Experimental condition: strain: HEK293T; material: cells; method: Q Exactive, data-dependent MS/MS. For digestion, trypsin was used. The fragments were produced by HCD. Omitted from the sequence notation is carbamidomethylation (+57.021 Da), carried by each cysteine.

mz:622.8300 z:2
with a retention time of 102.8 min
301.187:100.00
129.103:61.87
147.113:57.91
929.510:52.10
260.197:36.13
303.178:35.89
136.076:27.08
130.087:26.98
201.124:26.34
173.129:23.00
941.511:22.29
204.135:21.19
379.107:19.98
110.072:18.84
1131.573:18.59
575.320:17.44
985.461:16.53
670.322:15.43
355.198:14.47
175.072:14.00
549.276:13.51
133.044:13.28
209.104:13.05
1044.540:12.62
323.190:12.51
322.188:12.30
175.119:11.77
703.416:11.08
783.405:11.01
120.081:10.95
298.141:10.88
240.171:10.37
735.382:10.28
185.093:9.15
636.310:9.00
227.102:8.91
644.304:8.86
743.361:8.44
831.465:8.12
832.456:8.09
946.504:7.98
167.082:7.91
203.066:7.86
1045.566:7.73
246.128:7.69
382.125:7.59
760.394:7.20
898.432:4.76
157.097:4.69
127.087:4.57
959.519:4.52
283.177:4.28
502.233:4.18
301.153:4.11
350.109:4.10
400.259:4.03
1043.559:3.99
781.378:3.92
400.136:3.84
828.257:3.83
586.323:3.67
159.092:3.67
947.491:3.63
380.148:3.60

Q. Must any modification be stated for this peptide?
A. No, none.

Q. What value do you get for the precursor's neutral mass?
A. It is 1243.645 Da, since (m/z − 1.00728) × 2 gives that value.

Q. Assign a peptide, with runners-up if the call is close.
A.
* ISDPEKWEIK, 99%

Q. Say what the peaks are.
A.
129.103 → y1-H2O
147.113 → y1
929.510 → y7
260.197 → y2
130.087 → y1-NH3
201.124 → b2
173.129 → a2
1131.573 → y9
575.320 → y4
985.461 → b8
670.322 → internal PEKWE
355.198 → internal PEK
1044.540 → y8
703.416 → y5
783.405 → internal PEKWEI
298.141 → b3-H2O
832.456 → y6
159.092 → immonium W

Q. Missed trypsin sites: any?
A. The peptide has 1, after K6.